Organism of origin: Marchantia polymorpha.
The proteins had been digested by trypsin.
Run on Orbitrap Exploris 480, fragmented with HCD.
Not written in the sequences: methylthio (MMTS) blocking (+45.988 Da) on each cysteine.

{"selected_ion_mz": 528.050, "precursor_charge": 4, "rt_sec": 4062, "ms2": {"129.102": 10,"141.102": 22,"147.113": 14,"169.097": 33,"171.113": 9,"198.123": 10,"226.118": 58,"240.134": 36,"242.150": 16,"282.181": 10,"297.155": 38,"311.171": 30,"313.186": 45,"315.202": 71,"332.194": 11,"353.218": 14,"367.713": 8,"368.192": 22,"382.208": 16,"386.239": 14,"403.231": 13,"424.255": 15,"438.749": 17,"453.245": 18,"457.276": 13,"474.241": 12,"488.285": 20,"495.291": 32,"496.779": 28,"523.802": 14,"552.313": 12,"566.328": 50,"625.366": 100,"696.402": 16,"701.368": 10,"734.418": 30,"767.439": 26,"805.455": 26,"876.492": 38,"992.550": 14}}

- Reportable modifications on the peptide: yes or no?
  No reportable modification.

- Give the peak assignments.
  {"y1 +K": 147.11, "y3 +PA": 315.20, "y4 +A": 386.24, "y5 +A": 457.28, "y7 +PA": 625.37, "y7^2+": 313.19, "y8 +A": 696.40, "y9 +A": 767.44, "y11 +PQ": 992.55, "y11^2+": 496.78, "b2 +AP": 169.10, "b3 +A": 240.13, "b4 +I": 353.22, "b5 +A": 424.26, "b6 +A": 495.29, "b7 +A": 566.33, "b9 +PA": 734.42, "b10 +A": 805.46, "b11 +A": 876.49, "y1-H2O": 129.10, "a2": 141.10, "internal-AV": 171.11, "internal-PQ-CO": 198.12, "internal-PQ": 226.12, "internal-AAV": 242.15, "internal-PAI": 282.18, "internal-APQ": 297.16, "internal-AAAP": 311.17, "internal-AAPQ": 368.19}

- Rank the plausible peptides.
  APAIAAAPAAAVAAPQAAPAAAPAK
ID confidence: 0.95

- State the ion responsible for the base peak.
  m/z 625.366: y7, the last 7 residues (PAAAPAK), charge 1+.